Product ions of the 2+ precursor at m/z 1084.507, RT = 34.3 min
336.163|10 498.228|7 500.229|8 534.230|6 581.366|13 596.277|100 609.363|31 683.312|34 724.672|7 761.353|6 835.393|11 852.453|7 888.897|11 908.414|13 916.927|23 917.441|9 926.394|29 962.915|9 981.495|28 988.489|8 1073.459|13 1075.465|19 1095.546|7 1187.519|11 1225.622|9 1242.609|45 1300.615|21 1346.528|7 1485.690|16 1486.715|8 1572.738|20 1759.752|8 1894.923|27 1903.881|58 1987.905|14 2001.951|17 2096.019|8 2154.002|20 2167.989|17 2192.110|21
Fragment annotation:
y3: 336.163
a6: 581.366
y5: 596.277
b6: 609.363
y6: 683.312
b8: 852.453
y9: 926.394
b9: 981.495
y10: 1073.459
b10: 1095.546
y11: 1187.519
b11: 1242.609
b14: 1485.690
b15: 1572.738
b18: 1903.881
parent: 2167.989
Proposed sequence: LLPADVDQENFGGESPYAVM(ox) - 0.90
Share of listed intensity explained: 60% | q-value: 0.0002 | Observed mass: 2166.999 Da

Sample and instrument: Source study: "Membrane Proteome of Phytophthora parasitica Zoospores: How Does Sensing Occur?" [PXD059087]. Sample species: Phytophthora nicotianae. Conditions of this sample: material: zoospore flagella membrane fraction; time: zoospore stage; medium: V8 liquid medium, then 2% water agar for 7 days, zoospores released in water; extract: membrane-enriched (Mem-PER), SDS-PAGE gel band in-gel tryptic digest. The digesting enzyme was trypsin. Instrument of acquisition: timsTOF Pro.